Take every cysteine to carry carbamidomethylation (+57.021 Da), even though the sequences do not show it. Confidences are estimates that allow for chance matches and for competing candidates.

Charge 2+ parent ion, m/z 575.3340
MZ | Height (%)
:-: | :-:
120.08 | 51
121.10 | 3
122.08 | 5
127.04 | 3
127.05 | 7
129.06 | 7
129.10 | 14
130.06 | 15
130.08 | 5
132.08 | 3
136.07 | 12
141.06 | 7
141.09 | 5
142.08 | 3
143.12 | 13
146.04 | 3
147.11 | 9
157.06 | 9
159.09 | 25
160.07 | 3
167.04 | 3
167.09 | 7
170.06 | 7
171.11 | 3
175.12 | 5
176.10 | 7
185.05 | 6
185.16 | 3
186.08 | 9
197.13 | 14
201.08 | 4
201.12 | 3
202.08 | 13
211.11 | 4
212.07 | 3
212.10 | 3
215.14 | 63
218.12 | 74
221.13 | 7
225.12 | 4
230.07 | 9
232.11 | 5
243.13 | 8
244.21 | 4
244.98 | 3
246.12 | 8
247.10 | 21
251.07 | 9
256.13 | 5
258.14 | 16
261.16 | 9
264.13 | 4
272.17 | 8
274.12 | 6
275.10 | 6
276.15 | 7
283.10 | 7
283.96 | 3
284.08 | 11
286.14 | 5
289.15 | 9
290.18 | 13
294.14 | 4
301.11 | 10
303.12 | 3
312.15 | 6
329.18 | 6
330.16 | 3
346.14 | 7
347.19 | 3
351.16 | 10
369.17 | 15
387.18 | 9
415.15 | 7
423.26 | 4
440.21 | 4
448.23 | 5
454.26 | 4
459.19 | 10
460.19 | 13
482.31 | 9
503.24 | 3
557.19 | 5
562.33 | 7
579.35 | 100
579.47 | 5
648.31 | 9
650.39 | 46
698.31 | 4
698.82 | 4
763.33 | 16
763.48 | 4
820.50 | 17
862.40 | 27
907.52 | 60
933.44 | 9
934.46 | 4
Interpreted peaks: 579.35 [y5], 215.14 [a2], 907.52 [y9], 650.39 [y6], 820.50 [y8], 258.14 [internal-ISG], 369.17 [b4-18], 290.18 [y5(2+)], 387.18 [b4], 482.31 [y4], 243.13 [b2], 272.17 [y2], 562.33 [y5-17], 329.18 [internal-SGLA], 312.15 [b3-18], 175.12 [y1], 454.26 [y9(2+)], 225.12 [b2-18], 763.48 [y7], 330.16 [b3]
Interpretation: EISGLAPPLPR
Confidence in the match: 0.99
Other contenders: nothing close
Modified residues: none | Molecular formula: C52H88N14O15 | Calculated monoisotopic mass: 1148.6554 Da | Share of listed intensity explained: 37% | Bonds covered: 8 of 10 | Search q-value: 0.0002

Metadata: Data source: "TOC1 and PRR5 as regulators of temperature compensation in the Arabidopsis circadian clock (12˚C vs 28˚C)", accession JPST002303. The sample under study is from Arabidopsis thaliana. Peptides were generated by digestion with trypsin. Note that the data were acquired on Orbitrap Exploris 480 with HCD fragmentation.